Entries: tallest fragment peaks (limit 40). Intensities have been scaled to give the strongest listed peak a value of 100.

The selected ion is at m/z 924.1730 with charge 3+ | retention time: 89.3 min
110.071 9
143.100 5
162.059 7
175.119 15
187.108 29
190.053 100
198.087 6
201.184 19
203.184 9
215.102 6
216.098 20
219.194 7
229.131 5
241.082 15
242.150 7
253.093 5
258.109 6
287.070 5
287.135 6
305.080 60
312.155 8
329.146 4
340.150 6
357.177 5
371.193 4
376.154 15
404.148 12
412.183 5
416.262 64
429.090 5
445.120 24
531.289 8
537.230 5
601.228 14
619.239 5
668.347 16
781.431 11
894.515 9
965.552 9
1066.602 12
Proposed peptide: (ac)-M(ox)DVNTALQEVLK(itraq8)TALIHDGLAR
Conf.: 99%
Calculated mass: 2769.5002 Da | Share of listed intensity explained: 85% | Bond coverage: 12 of 21 | Observed mass: 2769.497 Da | Stretches of unproven order: N4-T5, A6-K12, G19-A21
Ions assigned:
110.071 9 imm H
143.100 5 ?
162.059 7 a1
175.119 15 y1
187.108 29 DV-CO internal
190.053 100 b1
198.087 6 NT-H2O internal
201.184 19 ?
203.184 9 ?
215.102 6 DV internal
216.098 20 NT internal
219.194 7 ?
229.131 5 y2-NH3
241.082 15 b2-CH4SO
242.150 7 LQ internal
253.093 5 HD internal
258.109 6 QE internal
287.070 5 b2-H2O
287.135 6 NTA internal
305.080 60 b2
312.155 8 ?
329.146 4 DVN internal
340.150 6 b3-CH4SO
357.177 5 QEV internal
371.193 4 LQE internal
376.154 15 a3
404.148 12 b3
412.183 5 ?
416.262 64 y4
429.090 5 ?
445.120 24 ?
531.289 8 y5
537.230 5 ?
601.228 14 b5-H2O
619.239 5 b5
668.347 16 y6
781.431 11 y7
894.515 9 y8
965.552 9 y9
1066.602 12 y10

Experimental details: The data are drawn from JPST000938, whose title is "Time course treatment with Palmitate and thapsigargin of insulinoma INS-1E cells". Organism of origin: Rattus rattus. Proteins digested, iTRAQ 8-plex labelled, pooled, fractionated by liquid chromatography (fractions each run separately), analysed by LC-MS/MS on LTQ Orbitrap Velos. Conditions of this sample: material: INS-1E insulinoma cells; strain: INS-1E. Proteins were cut into peptides with trypsin. The measurements used LTQ Orbitrap Velos as the mass spectrometer and HCD for fragmentation.